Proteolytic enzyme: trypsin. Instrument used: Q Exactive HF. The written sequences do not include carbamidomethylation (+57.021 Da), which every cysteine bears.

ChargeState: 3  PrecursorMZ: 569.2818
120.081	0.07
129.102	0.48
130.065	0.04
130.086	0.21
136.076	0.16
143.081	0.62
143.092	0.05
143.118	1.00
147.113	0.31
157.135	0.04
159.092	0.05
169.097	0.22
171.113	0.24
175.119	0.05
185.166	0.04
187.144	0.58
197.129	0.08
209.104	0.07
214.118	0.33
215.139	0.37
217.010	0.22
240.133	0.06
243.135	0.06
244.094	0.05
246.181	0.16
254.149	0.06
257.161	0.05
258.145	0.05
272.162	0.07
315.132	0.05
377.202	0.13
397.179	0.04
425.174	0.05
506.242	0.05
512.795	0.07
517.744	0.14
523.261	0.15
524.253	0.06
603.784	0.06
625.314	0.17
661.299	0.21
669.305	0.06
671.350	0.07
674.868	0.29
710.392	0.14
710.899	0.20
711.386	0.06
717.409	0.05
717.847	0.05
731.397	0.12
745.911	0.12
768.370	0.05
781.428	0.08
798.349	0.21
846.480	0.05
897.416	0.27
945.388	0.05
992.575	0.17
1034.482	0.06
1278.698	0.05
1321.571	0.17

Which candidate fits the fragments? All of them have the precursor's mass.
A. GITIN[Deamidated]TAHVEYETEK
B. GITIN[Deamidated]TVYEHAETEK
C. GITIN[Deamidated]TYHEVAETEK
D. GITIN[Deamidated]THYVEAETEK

(A)
The matched b and y ions number 15 for A, 10 for B, 10 for C and 10 for D.

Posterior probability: 99%
Interpreted peaks:
- a2+, 143.118
- y1-H2O+, 129.102
- y1+, 147.113
- y7+, 897.416
- b2+, 171.113
- y11++, 661.299
- y1-NH3+, 130.086
- y6+, 798.349
- y11+, 1321.571
- immonium Y, 136.076
- y8++, 517.744
- y3+, 377.202
- b3+, 272.162
- y10++, 603.784
- y8+, 1034.482
- y5+, 669.305
- b3-H2O+, 254.149
- y12++, 717.847
- y13++, 768.370
- y2-H2O+, 258.145
- y4+, 506.242